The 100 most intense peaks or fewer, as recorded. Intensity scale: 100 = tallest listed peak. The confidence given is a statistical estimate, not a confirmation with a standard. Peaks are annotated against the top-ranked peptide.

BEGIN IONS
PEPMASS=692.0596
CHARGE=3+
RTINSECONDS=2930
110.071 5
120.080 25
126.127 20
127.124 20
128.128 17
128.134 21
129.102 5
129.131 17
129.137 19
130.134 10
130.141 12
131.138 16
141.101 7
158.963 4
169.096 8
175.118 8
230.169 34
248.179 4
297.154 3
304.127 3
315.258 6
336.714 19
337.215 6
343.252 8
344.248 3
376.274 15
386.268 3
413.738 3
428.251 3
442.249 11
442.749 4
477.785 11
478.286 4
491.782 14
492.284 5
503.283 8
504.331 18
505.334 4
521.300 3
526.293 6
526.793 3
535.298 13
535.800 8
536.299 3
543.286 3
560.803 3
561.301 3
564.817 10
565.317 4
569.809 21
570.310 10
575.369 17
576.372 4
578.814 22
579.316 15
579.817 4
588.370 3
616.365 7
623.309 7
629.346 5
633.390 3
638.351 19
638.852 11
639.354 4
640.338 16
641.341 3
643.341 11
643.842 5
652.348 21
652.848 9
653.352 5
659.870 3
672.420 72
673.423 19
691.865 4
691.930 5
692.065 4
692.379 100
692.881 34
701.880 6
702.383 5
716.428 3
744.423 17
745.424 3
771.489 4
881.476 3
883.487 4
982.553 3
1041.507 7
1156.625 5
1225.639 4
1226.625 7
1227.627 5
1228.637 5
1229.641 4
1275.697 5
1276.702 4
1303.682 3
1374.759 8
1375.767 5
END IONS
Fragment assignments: 120.080: immonium F; 126.127: reporter ion; 127.124: reporter ion; 128.128: reporter ion; 128.134: reporter ion; 129.131: reporter ion; 129.137: reporter ion; 130.134: reporter ion; 130.141: reporter ion; 131.138: reporter ion; 141.101: int(PA-CO); 169.096: int(PA); 230.169: cleaved tag; 297.154: int(PAQ); 336.714: y4++; 337.215: y4++ iso1; 376.274: y1; 386.268: b1; 413.738: b6++; 442.249: b7++; 442.749: b7++ iso1; 491.782: b8++; 492.284: b8++ iso1; 504.331: y2; 505.334: y2 iso1; 526.293: b9-H2O++; 526.793: b9-H2O++ iso1; 535.298: b9++; 535.800: b9++ iso1; 536.299: b9++ iso2; 569.809: b10-H2O++; 570.310: b10-H2O++ iso1; 575.369: y3; 576.372: y3 iso1; 578.814: b10++; 579.316: b10++ iso1; 579.817: b10++ iso2; 643.341: b11-H2O++; 643.842: b11-H2O++ iso1; 652.348: b11++; 652.848: b11++ iso1; 653.352: b11++ iso2; 672.420: y4; 673.423: y4 iso1; 692.065: precursor+++; 701.880: b12++; 702.383: b12++ iso1; 771.489: y5; 883.487: b7; 982.553: b8; 1156.625: b10; 1275.697: a11; 1276.702: a11 iso1; 1303.682: b11
What it could be:
#1 (tmt)-RPASGQGVSSFVPAQK(tmt): 99%
Chemical formula: C86[13C]8H154N24[15N]2O26
Bonds covered: 11 of 15
Species: Mus musculus
Neutral mass: 2073.157 Da

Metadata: The sample analysed here came from Mus musculus. Sample details: material: CD4+ T cell blasts; extract: streptavidin affinity purification; mixed: p110δ-AviTag vs control pull-down, unstimulated vs TCR-stimulated. The digesting enzyme was trypsin. Instrument and fragmentation method: Q Exactive Plus, HCD.